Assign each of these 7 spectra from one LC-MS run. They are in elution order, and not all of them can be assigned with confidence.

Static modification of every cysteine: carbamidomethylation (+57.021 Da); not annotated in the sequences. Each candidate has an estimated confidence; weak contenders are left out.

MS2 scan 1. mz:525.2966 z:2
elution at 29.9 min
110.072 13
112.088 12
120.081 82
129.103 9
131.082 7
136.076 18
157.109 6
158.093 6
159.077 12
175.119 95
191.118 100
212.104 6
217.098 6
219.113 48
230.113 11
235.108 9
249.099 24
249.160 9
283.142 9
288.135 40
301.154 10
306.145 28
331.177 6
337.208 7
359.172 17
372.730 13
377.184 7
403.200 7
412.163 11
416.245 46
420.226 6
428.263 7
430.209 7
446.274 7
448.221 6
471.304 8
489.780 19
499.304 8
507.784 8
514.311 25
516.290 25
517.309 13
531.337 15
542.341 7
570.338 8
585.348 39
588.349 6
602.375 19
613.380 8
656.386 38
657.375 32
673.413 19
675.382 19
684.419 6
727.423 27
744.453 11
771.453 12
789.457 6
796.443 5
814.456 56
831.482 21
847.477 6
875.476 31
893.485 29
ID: AFSAAASLRR
How sure: high
Modified residues: none; Calculated mass: 1048.5778 Da
Marked peaks: imm R-NH3 at 112.088; imm F at 120.081; int. SA-CO at 131.082; y1-H2O at 157.109; y1-NH3 at 158.093; int. SA at 159.077; y1 at 175.119; a2 at 191.118; int. SAA-H2O at 212.104; int. FS-H2O at 217.098; b2 at 219.113; int. SAA at 230.113; int. FS at 235.108; b3-H2O at 288.135; int. SAAA at 301.154; b3 at 306.145; y6^2 at 337.208; b4-H2O at 359.172; y7^2 at 372.730; b4 at 377.184; y8^2 at 416.245; a5 at 420.226; int. ASLR at 428.263; b5-H2O at 430.209; b5 at 448.221; y9^2 at 489.780; y4-NH3 at 514.311; parent-H2O^2 at 516.290; y4 at 531.337; y5-NH3 at 585.348; y5 at 602.375; y6-NH3 at 656.386; y6 at 673.413; y7-NH3 at 727.423; y7 at 744.453; y8-NH3 at 814.456; y8 at 831.482; a9 at 847.477; b9 at 875.476

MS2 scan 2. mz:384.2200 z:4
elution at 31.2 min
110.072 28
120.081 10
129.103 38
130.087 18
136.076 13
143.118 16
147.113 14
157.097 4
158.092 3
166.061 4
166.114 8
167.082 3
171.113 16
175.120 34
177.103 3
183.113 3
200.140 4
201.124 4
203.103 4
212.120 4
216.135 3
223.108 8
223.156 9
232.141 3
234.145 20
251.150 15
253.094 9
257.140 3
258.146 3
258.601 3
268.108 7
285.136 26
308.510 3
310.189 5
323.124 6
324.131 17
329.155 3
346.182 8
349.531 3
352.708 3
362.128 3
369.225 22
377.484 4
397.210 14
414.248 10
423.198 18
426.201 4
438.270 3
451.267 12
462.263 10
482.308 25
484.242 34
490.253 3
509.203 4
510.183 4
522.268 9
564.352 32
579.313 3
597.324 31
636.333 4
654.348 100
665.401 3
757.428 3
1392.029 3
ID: (ac)-VMVAAPRLGLSYSK
How sure: fairly high
Modified residues: acetylation on the N-terminus; Calculated mass: 1532.8385 Da
Marked peaks: y1-H2O at 129.103; y1-NH3 at 130.087; imm Y at 136.076; y1 at 147.113; y2-H2O at 216.135; y2 at 234.145; int. GLS at 258.146; y8^3 at 308.510; y3 at 397.210; y8^2 at 462.263; y4 at 484.242; y5-H2O at 579.313; y5 at 597.324; y6-H2O at 636.333; y6 at 654.348

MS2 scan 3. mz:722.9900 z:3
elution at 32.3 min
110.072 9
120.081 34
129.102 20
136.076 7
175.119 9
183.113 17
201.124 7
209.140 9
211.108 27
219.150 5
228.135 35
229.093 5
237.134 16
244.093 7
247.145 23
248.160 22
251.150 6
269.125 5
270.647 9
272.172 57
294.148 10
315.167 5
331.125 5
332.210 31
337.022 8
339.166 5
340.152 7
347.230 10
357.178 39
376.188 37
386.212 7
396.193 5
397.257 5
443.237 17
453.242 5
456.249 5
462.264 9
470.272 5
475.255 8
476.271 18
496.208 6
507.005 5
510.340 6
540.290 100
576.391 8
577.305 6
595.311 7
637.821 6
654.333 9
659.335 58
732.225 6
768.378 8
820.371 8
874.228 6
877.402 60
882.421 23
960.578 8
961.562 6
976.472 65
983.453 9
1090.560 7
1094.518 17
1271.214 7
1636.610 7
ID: LNSQDSYNN(deam)FTNNNPGNPR
How sure: very low
Also possible: LNSQDSYN(deam)NFTNNNPGNPR (very low); LNSQDSYNNFTNNNPGNPR selected as M+1 (very low); LNSQ(deam)DSYNNFTNNNPGNPR (very low)
Marked peaks (top candidate): imm F at 120.081; imm Y at 136.076; y1 at 175.119; b2-NH3 at 211.108; b2 at 228.135; int. NPG at 269.125; y5^2 at 270.647; y2 at 272.172; b3 at 315.167; int. SQD at 331.125; y3 at 386.212; y4 at 443.237; y5 at 540.290; y6 at 654.333; y7 at 768.378; y8 at 882.421; y9 at 983.453

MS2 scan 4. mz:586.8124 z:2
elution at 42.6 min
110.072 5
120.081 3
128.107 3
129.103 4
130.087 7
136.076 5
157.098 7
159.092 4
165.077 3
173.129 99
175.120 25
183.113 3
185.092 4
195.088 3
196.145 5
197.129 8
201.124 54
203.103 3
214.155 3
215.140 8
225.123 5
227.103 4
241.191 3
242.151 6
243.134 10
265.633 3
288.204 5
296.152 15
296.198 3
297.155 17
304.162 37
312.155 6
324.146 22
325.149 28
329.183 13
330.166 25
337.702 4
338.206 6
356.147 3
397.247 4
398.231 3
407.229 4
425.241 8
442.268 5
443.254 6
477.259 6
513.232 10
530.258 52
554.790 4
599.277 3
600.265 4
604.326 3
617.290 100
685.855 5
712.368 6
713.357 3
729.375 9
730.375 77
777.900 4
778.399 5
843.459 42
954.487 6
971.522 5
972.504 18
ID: SLQ(deam)LLSPEER
How sure: high
Modified residues: deamidation on Q3; Calculated mass: 1171.6085 Da
Marked peaks: int. SP-CO at 157.098; a2 at 173.129; y1 at 175.120; b2-H2O at 183.113; int. SP at 185.092; b2 at 201.124; int. LQ(deam)-CO at 215.140; int. PE at 227.103; int. LQ(deam) at 243.134; y2 at 304.162; b3-H2O at 312.155; b3 at 330.166; int. PEE at 356.147; b4-H2O at 425.241; b4 at 443.254; y4-NH3 at 513.232; y4 at 530.258; y5-H2O at 599.277; y5-NH3 at 600.265; y5 at 617.290; y6-H2O at 712.368; y6 at 730.375; y7 at 843.459; y8-H2O at 954.487; y8 at 972.504

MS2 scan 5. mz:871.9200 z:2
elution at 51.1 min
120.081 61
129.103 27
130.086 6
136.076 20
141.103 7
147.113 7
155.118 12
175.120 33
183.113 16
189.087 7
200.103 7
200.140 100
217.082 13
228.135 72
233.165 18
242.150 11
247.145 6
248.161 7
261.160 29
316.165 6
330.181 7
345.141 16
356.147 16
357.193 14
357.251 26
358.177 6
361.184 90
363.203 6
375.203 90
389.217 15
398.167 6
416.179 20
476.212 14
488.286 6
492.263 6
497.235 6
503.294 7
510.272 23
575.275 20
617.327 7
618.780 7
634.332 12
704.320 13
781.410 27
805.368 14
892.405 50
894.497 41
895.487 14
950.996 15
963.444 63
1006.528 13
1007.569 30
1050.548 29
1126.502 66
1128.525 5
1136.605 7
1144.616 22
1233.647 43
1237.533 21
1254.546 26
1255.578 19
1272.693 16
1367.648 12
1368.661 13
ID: NIFLQYASTEVDGER selected as M+1
How sure: fairly high
Modified residues: none; Calculated mass: 1740.8319 Da
Marked peaks: imm F at 120.081; imm Y at 136.076; y1 at 175.120; int. ST at 189.087; a2 at 200.140; b2 at 228.135; int. IF-CO at 233.165; int. LQ at 242.150; int. IF at 261.160; b3-H2O at 357.193; b3-NH3 at 358.177; y3 at 361.184; b3 at 375.203; int. FLQ at 389.217; y4 at 476.212; b4 at 488.286; y5 at 575.275; y11-H2O^2 at 618.780; y6 at 704.320; y7 at 805.368; y8 at 892.405; y9 at 963.444; y10 at 1126.502; y11-NH3 at 1237.533; y11 at 1254.546; y12 at 1367.648; y12+i at 1368.661

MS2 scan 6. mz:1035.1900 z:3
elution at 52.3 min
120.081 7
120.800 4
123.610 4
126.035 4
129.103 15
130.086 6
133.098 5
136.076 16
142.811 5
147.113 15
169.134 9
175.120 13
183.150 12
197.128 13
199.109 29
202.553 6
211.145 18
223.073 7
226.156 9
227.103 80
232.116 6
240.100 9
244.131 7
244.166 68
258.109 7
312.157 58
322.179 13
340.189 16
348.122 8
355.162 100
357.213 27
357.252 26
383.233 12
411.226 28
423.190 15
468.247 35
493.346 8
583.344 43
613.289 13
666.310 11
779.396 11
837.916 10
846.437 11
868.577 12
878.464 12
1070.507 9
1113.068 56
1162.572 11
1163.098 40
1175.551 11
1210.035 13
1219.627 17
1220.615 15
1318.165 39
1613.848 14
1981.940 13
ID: LPEQPVDVPSEIADSSMTRPQELPELPK selected as M+1
How sure: low
Also possible: LPEQPVDVPSEIADSSMTRPQ(deam)ELPELPK (very low)
Marked peaks (top candidate): y1-H2O at 129.103; y1-NH3 at 130.086; y1 at 147.113; a2 at 183.150; b2 at 211.145; y2-H2O at 226.156; y2 at 244.166; int. PVD at 312.157; b3-H2O at 322.179; b3 at 340.189; int. PEQ at 355.162; y3 at 357.252; int. PVDV at 411.226; b4 at 468.247; y5 at 583.344; int. PSEIAD at 613.289; int. PEQPVD at 666.310; b7 at 779.396; b8 at 878.464; y20^2 at 1113.068; y24^2 at 1318.165

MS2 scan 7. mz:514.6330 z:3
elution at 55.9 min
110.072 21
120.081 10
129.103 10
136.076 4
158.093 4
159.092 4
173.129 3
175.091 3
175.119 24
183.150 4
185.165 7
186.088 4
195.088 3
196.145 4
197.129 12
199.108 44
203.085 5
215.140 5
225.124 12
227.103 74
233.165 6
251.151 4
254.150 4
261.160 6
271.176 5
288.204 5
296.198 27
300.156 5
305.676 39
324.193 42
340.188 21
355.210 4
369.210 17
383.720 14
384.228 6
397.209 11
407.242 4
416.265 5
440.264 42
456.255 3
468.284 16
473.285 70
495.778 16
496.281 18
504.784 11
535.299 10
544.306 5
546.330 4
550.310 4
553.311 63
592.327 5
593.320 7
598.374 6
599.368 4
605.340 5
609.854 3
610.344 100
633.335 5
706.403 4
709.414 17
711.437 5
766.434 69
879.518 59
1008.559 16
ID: (pyro)-QLVLPELGVHGQLR
How sure: high
Modified residues: cyclisation to pyroglutamate on the N-terminus; Calculated mass: 1540.8726 Da
Marked peaks: imm H at 110.072; y1-NH3 at 158.093; y1 at 175.119; int. GQ at 186.088; int. HG at 195.088; a2 at 197.129; int. PE-CO at 199.108; b2 at 225.124; int. PE at 227.103; y2-NH3 at 271.176; y2 at 288.204; a3 at 296.198; int. ELG at 300.156; y5^2 at 305.676; b3 at 324.193; int. LPE at 340.188; y6^2 at 355.210; y7^2 at 383.720; int. PELG at 397.209; int. LGVH at 407.242; y3 at 416.265; y8^2 at 440.264; y4-NH3 at 456.255; y4 at 473.285; y9-H2O^2 at 495.778; int. PELGV at 496.281; y9^2 at 504.784; y10-H2O^2 at 544.306; y10^2 at 553.311; y5-NH3 at 593.320; y11^2 at 609.854; y5 at 610.344; int. PELGVH at 633.335; y6 at 709.414; y7 at 766.434; y8 at 879.518; y9 at 1008.559

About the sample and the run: Derived from Homo sapiens. The proteins underwent trypsin digestion. Peptides were fragmented with HCD.